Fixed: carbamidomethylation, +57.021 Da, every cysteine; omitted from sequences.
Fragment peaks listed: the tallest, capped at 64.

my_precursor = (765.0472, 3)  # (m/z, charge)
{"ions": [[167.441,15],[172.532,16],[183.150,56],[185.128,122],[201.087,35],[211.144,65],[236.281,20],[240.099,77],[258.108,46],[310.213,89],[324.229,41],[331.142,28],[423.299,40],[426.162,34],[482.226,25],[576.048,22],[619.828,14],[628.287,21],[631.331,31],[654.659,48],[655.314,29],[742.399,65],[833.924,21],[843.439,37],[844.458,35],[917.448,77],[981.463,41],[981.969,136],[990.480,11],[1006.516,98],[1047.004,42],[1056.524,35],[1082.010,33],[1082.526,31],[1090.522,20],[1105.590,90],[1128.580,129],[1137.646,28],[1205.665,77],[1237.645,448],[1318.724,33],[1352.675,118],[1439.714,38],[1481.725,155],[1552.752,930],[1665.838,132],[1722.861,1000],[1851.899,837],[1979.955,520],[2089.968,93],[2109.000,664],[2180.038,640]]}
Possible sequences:
1. IAEQEGIAEDGYRLIMNTNR: 99%
PTMs: none
Precursor error: +1.3 ppm
Share of listed intensity explained: 80%
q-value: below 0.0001
Order taken from the database: G11-R20
Annotation:
- y10, 1237.645
- y11 +D, 1352.675
- y12 +E, 1481.725
- y13 +A, 1552.752
- y14 +I, 1665.838
- y15 +G, 1722.861
- y16 +E, 1851.899
- y17 +Q, 1979.955
- y17^2, 990.480
- y18 +E, 2109.000
- y19 +A, 2180.038
- y19^2, 1090.522
- b2 +IA, 185.128
- b6, 628.287
- y16-H2O^2, 917.448
- y17-NH3^2, 981.969
- y19-NH3^2, 1082.010
- int AE, 201.087
- int EQ-H2O, 240.099
- int EQ, 258.108
Further peaks fit a co-eluting peptide: LPIVVYTPANVDVK (2+), giving b2 211.144, b3 324.229, b4 423.299, y9 1006.516, y10 1105.590

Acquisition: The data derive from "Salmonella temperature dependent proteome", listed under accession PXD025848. Sample source (organism): Salmonella enterica subsp. enterica serovar Typhimurium str. 14028S. The sample: strain: 14028s (NCTC 12023); genotype: wild type; material: whole cell lysate; treatment: growth temperature 20 °C; medium: LB medium. Enzyme: trypsin. Instrument: Q Exactive.